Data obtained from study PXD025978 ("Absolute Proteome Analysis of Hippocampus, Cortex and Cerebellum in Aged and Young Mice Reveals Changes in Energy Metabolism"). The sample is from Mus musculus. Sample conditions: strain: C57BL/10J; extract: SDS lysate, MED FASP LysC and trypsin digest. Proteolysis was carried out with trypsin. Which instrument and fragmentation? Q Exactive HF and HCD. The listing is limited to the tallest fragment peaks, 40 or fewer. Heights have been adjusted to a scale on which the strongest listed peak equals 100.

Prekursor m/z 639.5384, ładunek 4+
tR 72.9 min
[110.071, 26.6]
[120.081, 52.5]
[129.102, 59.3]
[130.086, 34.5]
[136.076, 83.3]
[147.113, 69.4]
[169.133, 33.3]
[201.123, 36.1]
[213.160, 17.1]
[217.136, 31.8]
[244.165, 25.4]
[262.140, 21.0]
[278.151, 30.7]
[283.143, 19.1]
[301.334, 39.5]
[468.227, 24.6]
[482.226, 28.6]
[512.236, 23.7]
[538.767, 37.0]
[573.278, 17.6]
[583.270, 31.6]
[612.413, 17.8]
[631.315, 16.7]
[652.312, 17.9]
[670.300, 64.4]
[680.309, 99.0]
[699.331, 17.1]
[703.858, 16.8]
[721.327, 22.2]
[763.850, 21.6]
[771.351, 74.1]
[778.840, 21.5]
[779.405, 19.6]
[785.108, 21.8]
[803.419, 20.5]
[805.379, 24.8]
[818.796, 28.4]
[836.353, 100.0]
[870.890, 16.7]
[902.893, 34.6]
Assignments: 110.071 (immonium H); 129.102 (y1-H2O); 130.086 (y1-NH3); 136.076 (immonium Y); 147.113 (y1); 201.123 (internal-LS); 262.140 (y2); 482.226 (b8^2+); 512.236 (y4); 538.767 (b9^2+); 573.278 (b10-H2O^2+); 583.270 (y5); 652.312 (a6); 670.300 (y6); 680.309 (b6); 721.327 (b12^2+); 771.351 (y7); 778.840 (b13^2+); 836.353 (b14^2+)
Proposed sequence: RDAEAHPWLSDYDDLTSASYDK
Confidence: 99%
Modified residues: none; Calculated mass: 2554.1248 Da; Intensity explained: 62%; Cleavages seen: 12 of 21; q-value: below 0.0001; Observed mass: 2554.124 Da; Order taken from the database: R1-H6, P7-W8, S10-Y12, S19-Y20